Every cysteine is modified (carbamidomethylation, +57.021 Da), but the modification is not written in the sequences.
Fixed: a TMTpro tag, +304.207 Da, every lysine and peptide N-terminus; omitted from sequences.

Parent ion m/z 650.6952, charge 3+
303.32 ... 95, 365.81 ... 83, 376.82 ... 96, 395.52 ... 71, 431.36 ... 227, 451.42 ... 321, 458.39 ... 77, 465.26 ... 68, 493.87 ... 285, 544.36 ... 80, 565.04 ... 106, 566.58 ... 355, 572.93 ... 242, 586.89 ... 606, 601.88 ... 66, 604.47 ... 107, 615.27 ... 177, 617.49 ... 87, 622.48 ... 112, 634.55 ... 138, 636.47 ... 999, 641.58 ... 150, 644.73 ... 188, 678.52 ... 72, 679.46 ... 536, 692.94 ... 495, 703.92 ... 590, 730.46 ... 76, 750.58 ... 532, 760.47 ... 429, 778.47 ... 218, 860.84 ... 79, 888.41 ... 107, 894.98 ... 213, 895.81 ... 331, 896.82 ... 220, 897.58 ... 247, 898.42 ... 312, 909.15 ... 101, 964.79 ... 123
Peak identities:
mz,ion
703.92,b(10)^2
760.47,b(11)^2
431.36,y(3)
644.73,p-H2O^3
615.27,y(5)
888.41,b(13)^2
604.47,b(8)^2
303.32,y(2)
617.49,b(3)
365.81,b(4)^2
544.36,y(4)
730.46,b(4)
465.26,b(6)^2
601.88,y(10)-H2O^2
Best hit: LQALQADYQALQQR (prob. 90%)
Formula: C79[13C]7H141N23[15N]2O26 | Error: -0.9 ppm | Matched intensity: 25% | Backbone bonds with an ion: 9 of 13 | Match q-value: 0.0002 | Protein match: FYVE and coiled-coil domain-containing protein 1 (FYCO1, Q9BQS8) | Location: 639-652 | Measured neutral mass: 1949.064 Da | Residues the ladder does not order: L1-A3, Q5-A6, D7-Y8

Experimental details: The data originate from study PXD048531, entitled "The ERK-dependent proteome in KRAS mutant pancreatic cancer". The sample was prepared from Homo sapiens. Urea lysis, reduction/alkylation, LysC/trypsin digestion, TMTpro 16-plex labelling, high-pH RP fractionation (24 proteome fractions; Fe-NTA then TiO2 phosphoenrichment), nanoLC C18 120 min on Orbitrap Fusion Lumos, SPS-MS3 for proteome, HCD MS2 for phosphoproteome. Experimental condition: material: cultured cells; health: pancreatic ductal adenocarcinoma (KRAS mutant); extract: total peptides (global proteome); multiplexed conditions: SCH772984 1 uM vs vehicle (DMSO), 1 h and 24 h; fraction: 8. Protein cleavage by trypsin. For these measurements the instrument was Orbitrap Fusion Lumos and fragmentation was done by CID. Fragment m/z values are accurate only to about 0.5.